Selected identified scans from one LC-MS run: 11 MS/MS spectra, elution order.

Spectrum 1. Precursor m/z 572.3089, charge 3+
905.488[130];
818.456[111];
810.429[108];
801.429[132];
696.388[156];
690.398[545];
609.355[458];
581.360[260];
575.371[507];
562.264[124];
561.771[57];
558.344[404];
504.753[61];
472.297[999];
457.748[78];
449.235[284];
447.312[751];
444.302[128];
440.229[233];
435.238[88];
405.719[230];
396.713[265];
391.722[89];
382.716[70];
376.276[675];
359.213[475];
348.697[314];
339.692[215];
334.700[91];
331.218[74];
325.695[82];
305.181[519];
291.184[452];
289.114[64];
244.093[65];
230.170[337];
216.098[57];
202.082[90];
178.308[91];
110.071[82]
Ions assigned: 376.28 y(1)+, 447.31 y(2)+, 575.37 y(3)+, 690.40 y(4)+, 818.46 y(5)+, 905.49 y(6)+, 359.21 b(1)+, 472.30 b(2)+, 609.36 b(3)+, 305.18 b(3)++, 696.39 b(4)+, 348.70 b(4)++, 810.43 b(5)+, 405.72 b(5)++, 449.24 b(6)++, 558.34 y(3)-NH3+, 801.43 y(5)-NH3+, 339.69 b(4)-H2O++, 396.71 b(5)-H2O++, 440.23 b(6)-H2O++, 504.75 b(7)-NH3++, 561.77 b(8)-H2O++, 562.26 b(8)-NH3++, 331.22 a(1)+, 444.30 a(2)+, 581.36 a(3)+, 202.08 SN internal, 216.10 SQ internal, 244.09 QD internal, 289.11 SNS internal, 110.07 imm. H, 230.17 cleaved tag
Rank 1: [TMT6plex]-ELHSNSQDQAK[TMT6plex]
Reliability: 0.99
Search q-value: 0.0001
From protein: Sucrase-isomaltase, intestinal (Mgam, A0A571BF69)
Order taken from the database: none

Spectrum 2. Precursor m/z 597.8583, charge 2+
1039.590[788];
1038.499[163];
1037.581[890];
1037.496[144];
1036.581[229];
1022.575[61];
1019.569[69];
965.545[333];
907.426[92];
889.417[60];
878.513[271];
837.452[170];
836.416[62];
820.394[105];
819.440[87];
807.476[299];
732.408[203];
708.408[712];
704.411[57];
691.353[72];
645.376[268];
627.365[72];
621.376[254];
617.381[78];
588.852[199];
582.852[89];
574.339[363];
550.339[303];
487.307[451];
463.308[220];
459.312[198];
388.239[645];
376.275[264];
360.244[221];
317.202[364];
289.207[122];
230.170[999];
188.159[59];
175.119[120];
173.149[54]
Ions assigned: 376.28 y(1)+, 463.31 y(2)+, 550.34 y(3)+, 621.38 y(4)+, 708.41 y(5)+, 807.48 y(6)+, 878.51 y(7)+, 317.20 b(1)+, 388.24 b(2)+, 487.31 b(3)+, 574.34 b(4)+, 645.38 b(5)+, 732.41 b(6)+, 819.44 b(7)+, 627.37 b(5)-H2O+, 289.21 a(1)+, 360.24 a(2)+, 459.31 a(3)+, 617.38 a(5)+, 704.41 a(6)+, 588.85 precursor-H2O++, 230.17 cleaved tag
Rank 1: [TMT6plex]-SAVSASSK[TMT6plex]
Reliability: 0.99
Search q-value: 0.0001
From protein: Cytochrome b-c1 complex subunit 7 (Uqcrb, Q9D855)
Order taken from the database: none

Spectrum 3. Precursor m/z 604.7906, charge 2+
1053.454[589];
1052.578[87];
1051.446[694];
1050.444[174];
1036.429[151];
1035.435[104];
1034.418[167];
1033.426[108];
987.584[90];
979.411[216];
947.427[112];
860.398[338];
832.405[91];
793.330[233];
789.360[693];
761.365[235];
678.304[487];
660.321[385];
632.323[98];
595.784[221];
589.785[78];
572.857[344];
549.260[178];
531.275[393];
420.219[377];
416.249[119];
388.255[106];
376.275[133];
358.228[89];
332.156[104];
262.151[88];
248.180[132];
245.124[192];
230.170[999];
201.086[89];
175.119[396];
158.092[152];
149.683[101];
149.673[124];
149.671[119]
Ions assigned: 175.12 y(1)+, 262.15 y(2)+, 420.22 y(4)+, 549.26 y(5)+, 678.30 y(6)+, 793.33 y(7)+, 416.25 b(1)+, 531.28 b(2)+, 660.32 b(3)+, 789.36 b(4)+, 860.40 b(5)+, 947.43 b(6)+, 158.09 y(1)-NH3+, 245.12 y(2)-NH3+, 332.16 y(3)-NH3+, 388.26 a(1)+, 632.32 a(3)+, 761.37 a(4)+, 832.41 a(5)+, 595.78 precursor-H2O++, 201.09 EA internal, 230.17 cleaved tag
Rank 1: [TMT6plex]-WDEEASSR
Reliability: 0.99
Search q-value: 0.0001
From protein: 1-phosphatidylinositol 4,5-bisphosphate phosphodiesterase beta-3 (Plcb3, P51432)
Order taken from the database: none

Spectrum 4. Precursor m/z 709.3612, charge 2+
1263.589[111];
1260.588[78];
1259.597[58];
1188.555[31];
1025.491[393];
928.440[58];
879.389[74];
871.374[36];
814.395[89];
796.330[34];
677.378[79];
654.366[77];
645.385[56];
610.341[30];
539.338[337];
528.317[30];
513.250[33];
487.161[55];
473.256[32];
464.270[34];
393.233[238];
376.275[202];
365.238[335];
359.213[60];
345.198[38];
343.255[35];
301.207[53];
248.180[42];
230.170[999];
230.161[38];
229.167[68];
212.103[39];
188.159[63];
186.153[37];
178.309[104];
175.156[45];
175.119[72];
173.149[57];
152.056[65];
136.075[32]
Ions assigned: 376.28 y(1)+, 539.34 y(2)+, 654.37 y(3)+, 814.40 y(4)+, 928.44 y(5)+, 1025.49 y(6)+, 513.25 y(6)++, 393.23 b(1)+, 879.39 b(5)+, 365.24 a(1)+, 212.10 PN internal, 487.16 PNC[Carbamidomethyl]D internal, 136.08 imm. Y, 230.17 cleaved tag
Rank 1: [TMT6plex]-YPNC[Carbamidomethyl]DYK[TMT6plex]
Reliability: 0.99
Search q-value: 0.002
Order taken from the database: none

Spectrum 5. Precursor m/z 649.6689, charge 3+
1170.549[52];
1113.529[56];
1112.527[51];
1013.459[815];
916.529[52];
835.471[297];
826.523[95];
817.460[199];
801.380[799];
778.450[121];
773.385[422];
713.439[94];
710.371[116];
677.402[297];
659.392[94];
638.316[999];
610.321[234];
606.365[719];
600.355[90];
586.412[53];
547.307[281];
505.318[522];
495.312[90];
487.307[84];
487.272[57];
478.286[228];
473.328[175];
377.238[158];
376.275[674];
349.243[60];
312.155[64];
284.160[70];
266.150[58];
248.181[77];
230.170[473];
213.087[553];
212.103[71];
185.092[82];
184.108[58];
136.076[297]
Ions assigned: 376.28 y(1)+, 505.32 y(2)+, 606.37 y(3)+, 677.40 y(4)+, 778.45 y(5)+, 835.47 y(6)+, 377.24 b(1)+, 478.29 b(2)+, 638.32 b(3)+, 801.38 b(4)+, 1013.46 b(6)+, 1112.53 b(7)+, 487.31 y(2)-H2O+, 659.39 y(4)-H2O+, 817.46 y(6)-H2O+, 916.53 y(7)-H2O+, 349.24 a(1)+, 610.32 a(3)+, 773.39 a(4)+, 185.09 PD-CO internal, 213.09 PD internal, 312.16 PDV internal, 136.08 imm. Y, 230.17 cleaved tag, 1113.53 b(7)+ M+1
Rank 1: [TMT6plex]-FTC[Carbamidomethyl]YPDVGTATEK[TMT6plex]
Reliability: 0.99
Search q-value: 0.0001
From protein: Sucrase-isomaltase, intestinal (Sis, F8VQM5)
Order taken from the database: P5-D6
Another precursor seems to contribute: [TMT6plex]-EQLILPK[TMT6plex]/2 at m/z 649.93, with 473.33 y(2)+, 487.27 b(2)+, 586.41 y(3)+, 600.36 b(3)+, 713.44 b(4)+, 826.52 b(5)+

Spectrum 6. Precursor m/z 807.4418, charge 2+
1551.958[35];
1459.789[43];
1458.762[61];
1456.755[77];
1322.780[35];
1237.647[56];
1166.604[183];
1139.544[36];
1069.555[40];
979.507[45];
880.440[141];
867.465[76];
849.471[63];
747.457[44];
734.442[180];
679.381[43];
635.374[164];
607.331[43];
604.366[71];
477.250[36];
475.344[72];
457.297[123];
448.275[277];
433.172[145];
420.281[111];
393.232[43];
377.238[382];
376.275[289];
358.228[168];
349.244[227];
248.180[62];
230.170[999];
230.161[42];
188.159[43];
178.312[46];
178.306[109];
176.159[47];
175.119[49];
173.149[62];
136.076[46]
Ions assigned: 376.28 y(1)+, 475.34 y(2)+, 635.37 y(3)+, 734.44 y(4)+, 849.47 y(5)+, 1069.56 y(7)+, 1166.60 y(8)+, 1237.65 y(9)+, 377.24 b(1)+, 448.28 b(2)+, 880.44 b(6)+, 979.51 b(7)+, 1139.54 b(8)+, 349.24 a(1)+, 420.28 a(2)+, 433.17 PGYD internal, 136.08 imm. Y, 230.17 cleaved tag
Rank 1: [TMT6plex]-FAPGYDVC[Carbamidomethyl]VK[TMT6plex]
Reliability: 0.99
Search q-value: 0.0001
Order taken from the database: G4-Y5

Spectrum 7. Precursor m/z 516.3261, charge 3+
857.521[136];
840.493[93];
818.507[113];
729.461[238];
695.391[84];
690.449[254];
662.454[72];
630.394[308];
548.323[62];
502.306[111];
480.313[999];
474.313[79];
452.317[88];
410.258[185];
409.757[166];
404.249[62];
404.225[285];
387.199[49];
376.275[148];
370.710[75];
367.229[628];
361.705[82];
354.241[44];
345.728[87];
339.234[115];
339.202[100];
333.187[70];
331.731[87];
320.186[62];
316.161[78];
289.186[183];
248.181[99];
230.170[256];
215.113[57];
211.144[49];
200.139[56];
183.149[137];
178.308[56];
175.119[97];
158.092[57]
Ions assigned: 175.12 y(1)+, 333.19 y(3)+, 404.23 y(4)+, 630.39 y(6)+, 729.46 y(7)+, 857.52 y(8)+, 367.23 b(1)+, 480.31 b(2)+, 289.19 b(3)++, 690.45 b(4)+, 345.73 b(4)++, 818.51 b(5)+, 409.76 b(5)++, 158.09 y(1)-NH3+, 215.11 y(2)-NH3+, 316.16 y(3)-NH3+, 387.20 y(4)-NH3+, 840.49 y(8)-NH3+, 339.23 a(1)+, 452.32 a(2)+, 662.45 a(4)+, 183.15 IP-CO internal, 211.14 IP internal, 339.20 PIQ internal, 230.17 cleaved tag
Rank 1: [TMT6plex]-HIPIQVILATGR
Reliability: 0.99
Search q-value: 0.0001
From protein: Unconventional myosin-VIIb (Myo7b, Q99MZ6)
Order taken from the database: T10-G11

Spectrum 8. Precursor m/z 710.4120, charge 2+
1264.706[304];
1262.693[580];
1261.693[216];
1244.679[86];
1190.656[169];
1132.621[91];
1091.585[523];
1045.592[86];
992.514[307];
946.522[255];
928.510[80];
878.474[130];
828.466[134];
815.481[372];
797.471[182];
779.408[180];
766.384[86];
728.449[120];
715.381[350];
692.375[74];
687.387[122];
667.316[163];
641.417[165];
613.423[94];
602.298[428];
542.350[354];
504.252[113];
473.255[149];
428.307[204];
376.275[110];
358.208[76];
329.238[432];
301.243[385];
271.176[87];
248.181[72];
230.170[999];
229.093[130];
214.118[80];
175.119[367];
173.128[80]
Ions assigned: 175.12 y(1)+, 692.38 y(6)+, 779.41 y(7)+, 878.47 y(8)+, 992.51 y(9)+, 1091.59 y(10)+, 329.24 b(1)+, 428.31 b(2)+, 542.35 b(3)+, 641.42 b(4)+, 728.45 b(5)+, 815.48 b(6)+, 946.52 b(7)+, 1045.59 b(8)+, 1132.62 b(9)+, 271.18 y(2)-NH3+, 358.21 y(3)-NH3+, 797.47 b(6)-H2O+, 928.51 b(7)-H2O+, 301.24 a(1)+, 613.42 a(4)+, 214.12 VN internal, 230.17 cleaved tag
Rank 1: [TMT6plex]-VVNVSSMVSLR
Reliability: 0.99
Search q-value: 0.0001
From protein: Carbonyl reductase [NADPH] 1 (Cbr1, P48758)
Order taken from the database: none

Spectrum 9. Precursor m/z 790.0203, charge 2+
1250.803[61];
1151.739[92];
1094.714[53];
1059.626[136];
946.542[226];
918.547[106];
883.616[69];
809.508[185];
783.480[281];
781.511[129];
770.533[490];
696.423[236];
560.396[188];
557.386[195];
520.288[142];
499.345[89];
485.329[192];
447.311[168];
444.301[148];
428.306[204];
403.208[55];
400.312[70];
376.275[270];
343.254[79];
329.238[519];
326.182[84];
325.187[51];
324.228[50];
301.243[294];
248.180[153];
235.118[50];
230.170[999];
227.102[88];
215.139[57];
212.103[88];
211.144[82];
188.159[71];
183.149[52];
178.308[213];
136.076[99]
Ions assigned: 376.28 y(1)+, 447.31 y(2)+, 560.40 y(3)+, 770.53 y(5)+, 883.62 y(6)+, 1094.71 y(8)+, 1151.74 y(9)+, 1250.80 y(10)+, 329.24 b(1)+, 428.31 b(2)+, 485.33 b(3)+, 696.42 b(5)+, 809.51 b(6)+, 301.24 a(1)+, 400.31 a(2)+, 781.51 precursor-NH3++, 183.15 LP-CO internal, 211.14 LP internal, 212.10 PN internal, 324.23 LPI internal, 325.19 PNL internal, 230.17 cleaved tag
Rank 1: [TMT6plex]-VVGPNLPILAK[TMT6plex]
Reliability: 0.99
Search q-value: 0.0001
From protein: Butyrophilin-like protein 2 (Btnl2, O70355)
Order taken from the database: P4-N5, P7-I8

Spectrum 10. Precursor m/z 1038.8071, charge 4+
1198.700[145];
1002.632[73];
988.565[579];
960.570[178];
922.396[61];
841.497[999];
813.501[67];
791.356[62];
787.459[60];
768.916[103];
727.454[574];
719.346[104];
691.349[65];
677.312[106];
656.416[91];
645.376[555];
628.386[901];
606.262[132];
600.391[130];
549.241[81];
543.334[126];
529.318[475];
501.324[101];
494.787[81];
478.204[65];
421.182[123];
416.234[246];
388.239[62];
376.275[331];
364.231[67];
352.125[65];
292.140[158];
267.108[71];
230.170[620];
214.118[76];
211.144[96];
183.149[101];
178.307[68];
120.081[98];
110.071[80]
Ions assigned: 376.28 y(1)+, 645.38 y(4)+, 1002.63 y(5)+, 768.92 y(10)++, 416.23 b(2)+, 529.32 b(3)+, 628.39 b(4)+, 727.45 b(5)+, 841.50 b(6)+, 988.57 b(7)+, 1198.70 b(9)+, 388.24 a(2)+, 501.32 a(3)+, 600.39 a(4)+, 813.50 a(6)+, 960.57 a(7)+, 183.15 PL-CO internal, 211.14 PL internal, 214.12 VN internal, 267.11 HE internal, 292.14 PGH internal, 421.18 PGHE internal, 478.20 PGHEG internal, 549.24 PGHEGA internal, 110.07 imm. H, 120.08 imm. F, 230.17 cleaved tag
Rank 1: [TMT6plex]-GELVVNFPLIPGHEGAGIVESVGDGVC[Carbamidomethyl]SMK[TMT6plex]PGDK[TMT6plex]
Reliability: 0.90
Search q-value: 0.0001
From protein: Alcohol dehydrogenase 6A (class V) (Adh6a, E9Q5Z6)
Order taken from the database: G1-E2, P8-L9, I10-D24, G25-M29, P31-D33

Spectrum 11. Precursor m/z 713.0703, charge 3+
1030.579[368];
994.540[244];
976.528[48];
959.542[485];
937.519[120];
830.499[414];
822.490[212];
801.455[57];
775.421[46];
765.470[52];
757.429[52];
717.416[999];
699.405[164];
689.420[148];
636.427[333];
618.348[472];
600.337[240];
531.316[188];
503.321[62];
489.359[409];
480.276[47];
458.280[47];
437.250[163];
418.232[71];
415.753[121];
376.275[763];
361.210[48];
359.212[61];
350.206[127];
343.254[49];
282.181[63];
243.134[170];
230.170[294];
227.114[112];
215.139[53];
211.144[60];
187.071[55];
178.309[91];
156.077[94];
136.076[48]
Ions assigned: 376.28 y(1)+, 489.36 y(2)+, 636.43 y(3)+, 765.47 y(4)+, 822.49 y(5)+, 937.52 y(6)+, 994.54 y(7)+, 361.21 b(1)+, 418.23 b(2)+, 531.32 b(3)+, 618.35 b(4)+, 717.42 b(5)+, 830.50 b(6)+, 959.54 b(7)+, 1030.58 b(8)+, 976.53 y(7)-H2O+, 600.34 b(4)-H2O+, 699.41 b(5)-H2O+, 503.32 a(3)+, 689.42 a(5)+, 187.07 GE internal, 215.14 LE-CO internal, 243.13 LE internal, 230.17 cleaved tag
Rank 1: [TMT6plex]-MGISVLEALGDGEFIK[TMT6plex]
Reliability: 0.99
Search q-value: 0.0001
From protein: Phosphoenolpyruvate carboxykinase, cytosolic [GTP] (Pck1, Q9Z2V4)
Order taken from the database: none

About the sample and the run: Sampled organism(s): Mus musculus. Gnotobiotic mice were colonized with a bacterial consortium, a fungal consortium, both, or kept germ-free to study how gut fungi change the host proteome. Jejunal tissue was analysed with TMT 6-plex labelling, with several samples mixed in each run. Recorded for this sample: material: jejunal tissue. Peptides were produced with trypsin as the protease. MS2 spectra: HCD, acquired on Orbitrap Fusion Lumos.